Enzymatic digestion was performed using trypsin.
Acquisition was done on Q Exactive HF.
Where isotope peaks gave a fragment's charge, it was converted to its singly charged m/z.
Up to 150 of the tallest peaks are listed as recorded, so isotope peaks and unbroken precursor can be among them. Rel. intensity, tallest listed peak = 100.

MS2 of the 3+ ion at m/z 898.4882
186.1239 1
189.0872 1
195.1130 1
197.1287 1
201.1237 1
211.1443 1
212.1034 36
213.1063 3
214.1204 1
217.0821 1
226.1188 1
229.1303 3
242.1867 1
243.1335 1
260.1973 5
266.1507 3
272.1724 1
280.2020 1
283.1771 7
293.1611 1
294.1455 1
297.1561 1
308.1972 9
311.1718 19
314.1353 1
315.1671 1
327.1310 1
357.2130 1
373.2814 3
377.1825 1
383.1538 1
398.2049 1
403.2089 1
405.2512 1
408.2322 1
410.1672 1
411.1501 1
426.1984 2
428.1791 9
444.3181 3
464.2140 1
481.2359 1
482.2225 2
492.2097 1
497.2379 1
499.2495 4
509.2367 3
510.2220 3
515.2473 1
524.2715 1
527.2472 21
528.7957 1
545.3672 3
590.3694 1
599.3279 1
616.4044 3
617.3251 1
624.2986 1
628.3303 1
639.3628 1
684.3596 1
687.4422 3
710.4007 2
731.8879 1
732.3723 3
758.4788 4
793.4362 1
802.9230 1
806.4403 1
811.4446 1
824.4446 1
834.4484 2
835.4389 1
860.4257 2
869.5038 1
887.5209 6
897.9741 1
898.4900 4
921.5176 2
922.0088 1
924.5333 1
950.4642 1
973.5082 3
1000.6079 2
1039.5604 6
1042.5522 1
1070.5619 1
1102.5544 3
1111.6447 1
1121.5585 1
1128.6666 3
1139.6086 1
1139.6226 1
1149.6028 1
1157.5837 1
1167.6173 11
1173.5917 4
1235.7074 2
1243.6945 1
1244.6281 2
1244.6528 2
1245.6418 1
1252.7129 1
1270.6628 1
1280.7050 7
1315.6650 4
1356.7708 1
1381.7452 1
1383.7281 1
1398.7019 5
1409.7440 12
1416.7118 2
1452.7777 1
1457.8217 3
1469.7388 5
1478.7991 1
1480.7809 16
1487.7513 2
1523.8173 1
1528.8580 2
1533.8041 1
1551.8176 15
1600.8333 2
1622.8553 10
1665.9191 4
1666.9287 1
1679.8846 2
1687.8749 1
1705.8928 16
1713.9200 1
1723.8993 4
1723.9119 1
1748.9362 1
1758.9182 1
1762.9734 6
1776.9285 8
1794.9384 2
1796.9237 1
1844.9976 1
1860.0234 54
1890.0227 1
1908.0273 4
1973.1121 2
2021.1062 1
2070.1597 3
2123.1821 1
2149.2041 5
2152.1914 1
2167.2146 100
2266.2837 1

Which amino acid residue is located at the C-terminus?
Residue: lysine (K).

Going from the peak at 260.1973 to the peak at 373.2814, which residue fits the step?
Peak-to-peak difference 113.0841; matches leucine or isoleucine (L/I), residue mass 113.0841.

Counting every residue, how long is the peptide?
26 residues in total.

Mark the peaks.
260.1973: y2+ | 373.2814: y3+ | 444.3181: y4+ | 545.3672: y5+ | 616.4044: y6+ | 687.4422: y7+ | 758.4788: y8+ | 887.5209: y9+ | 1000.6079: y10+ | 1128.6666: y11+ | 1243.6945: y12+ | 1356.7708: y13+ | 1457.8217: y14+ | 1528.8580: y15+ | 1665.9191: y16+ | 1762.9734: y17+ | 1860.0234: y18+ | 1973.1121: y19+ | 2070.1597: y20+ | 2167.2146: y21+ | 2266.2837: y22+ | 217.0821: b2+ | 314.1353: b3+ | 428.1791: b4+ | 527.2472: b5+ | 624.2986: b6+ | 242.1867: y2-H2O+ | 869.5038: y9-H2O+ | 1111.6447: y11-NH3+ | 921.5176: y18-H2O++ | 2149.2041: y21-H2O+ | 410.1672: b4-H2O+ | 411.1501: b4-NH3+ | 509.2367: b5-H2O+ | 510.2220: b5-NH3+ | 189.0872: a2+ | 499.2495: a5+ | 898.4900: precursor+++ | 186.1239: int NV-CO | 195.1130: int PP | 197.1287: int VP | 211.1443: int PI | 212.1034: int PN | 214.1204: int NV | 243.1335: int IE | 308.1972: int PPI | 311.1718: int PNV | 315.1671: int AAAT | 327.1310: int DPN | 357.2130: int ATAI | 403.2089: int PPHA | 405.2512: int PPIP | 426.1984: int DPNV | 639.3628: int PPIPPH | 213.1063: int PN M+1 | 1666.9287: y16+ M+1

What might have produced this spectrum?
- TDPNVPPIPPHATLDQIEAAATAILK (confident, 99%)

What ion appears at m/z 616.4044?
m/z 616.4044 corresponds to y6+, i.e. the last 6 residues (ATAILK), charge 1+.